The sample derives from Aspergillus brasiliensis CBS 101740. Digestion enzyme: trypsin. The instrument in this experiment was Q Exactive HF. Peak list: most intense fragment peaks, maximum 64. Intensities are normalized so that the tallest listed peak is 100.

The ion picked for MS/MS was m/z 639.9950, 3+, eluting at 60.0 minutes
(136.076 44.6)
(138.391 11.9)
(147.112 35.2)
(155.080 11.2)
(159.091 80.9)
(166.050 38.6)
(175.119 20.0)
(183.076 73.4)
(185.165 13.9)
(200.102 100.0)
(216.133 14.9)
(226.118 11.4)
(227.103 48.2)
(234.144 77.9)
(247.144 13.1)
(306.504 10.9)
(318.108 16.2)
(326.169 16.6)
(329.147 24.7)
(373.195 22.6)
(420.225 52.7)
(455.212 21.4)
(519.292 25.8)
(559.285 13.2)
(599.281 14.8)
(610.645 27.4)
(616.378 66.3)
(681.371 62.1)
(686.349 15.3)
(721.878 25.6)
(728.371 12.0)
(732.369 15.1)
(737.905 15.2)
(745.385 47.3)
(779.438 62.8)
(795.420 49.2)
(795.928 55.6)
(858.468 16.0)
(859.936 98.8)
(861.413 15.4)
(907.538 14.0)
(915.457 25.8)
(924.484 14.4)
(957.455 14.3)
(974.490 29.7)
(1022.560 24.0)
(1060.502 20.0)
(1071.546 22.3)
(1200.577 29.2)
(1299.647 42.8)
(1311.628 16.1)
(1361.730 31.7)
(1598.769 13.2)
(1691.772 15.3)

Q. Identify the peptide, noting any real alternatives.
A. AQEFAERVELPEVWSK, 0.99

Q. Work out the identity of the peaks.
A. y1 (147.112); Imm-W (159.091); b2-NH3 (183.076); b2 (200.102); y2-H2O (216.133); internal-PE (227.103); y2 (234.144); internal-PEV (326.169); b3 (329.147); y6++ (373.195); y3 (420.225); y4 (519.292); internal-PEVWS (599.281); y12++ (721.878); y6-NH3 (728.371); y6 (745.385); y13++ (795.420); y13++ 13C (795.928); y7 (858.468); y14++ (859.936); y15-NH3++ (915.457); b9 (1060.502)

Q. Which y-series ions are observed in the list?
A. y1, y2, y3, y4, y6, y7, y12, y13 and y14.

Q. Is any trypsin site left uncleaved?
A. Uncut after R7; total 1.